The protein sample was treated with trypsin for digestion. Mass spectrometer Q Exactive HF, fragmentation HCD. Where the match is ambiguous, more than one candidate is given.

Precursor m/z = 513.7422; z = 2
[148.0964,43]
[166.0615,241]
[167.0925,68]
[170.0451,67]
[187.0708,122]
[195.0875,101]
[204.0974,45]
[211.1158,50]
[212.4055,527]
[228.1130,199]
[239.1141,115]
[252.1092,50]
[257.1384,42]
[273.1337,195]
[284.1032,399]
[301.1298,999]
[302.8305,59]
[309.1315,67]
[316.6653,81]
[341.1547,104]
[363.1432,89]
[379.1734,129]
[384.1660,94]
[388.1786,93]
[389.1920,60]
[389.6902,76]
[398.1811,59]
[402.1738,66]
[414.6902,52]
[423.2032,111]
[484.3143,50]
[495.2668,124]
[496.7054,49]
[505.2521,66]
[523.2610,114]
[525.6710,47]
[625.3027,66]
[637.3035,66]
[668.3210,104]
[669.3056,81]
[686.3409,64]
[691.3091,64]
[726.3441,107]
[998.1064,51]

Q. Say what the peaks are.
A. {"187.07": "y2-NH3", "204.10": "y2", "273.13": "a2", "301.13": "b2", "309.13": "internal-NGH", "341.15": "y3", "384.17": "b3-H2O", "398.18": "y4", "402.17": "b3", "423.20": "y8-H2O 2+", "625.30": "y6", "668.32": "b6-H2O", "669.31": "b6-NH3", "726.34": "y7"}

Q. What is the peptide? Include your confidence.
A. YHTINGHNA [99%]

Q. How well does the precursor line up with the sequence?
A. Calc. m/z 513.7412, error +1.9 ppm.

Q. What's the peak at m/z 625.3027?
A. That peak, m/z 625.3027, is y6: the last 6 residues (INGHNA), charge 1+.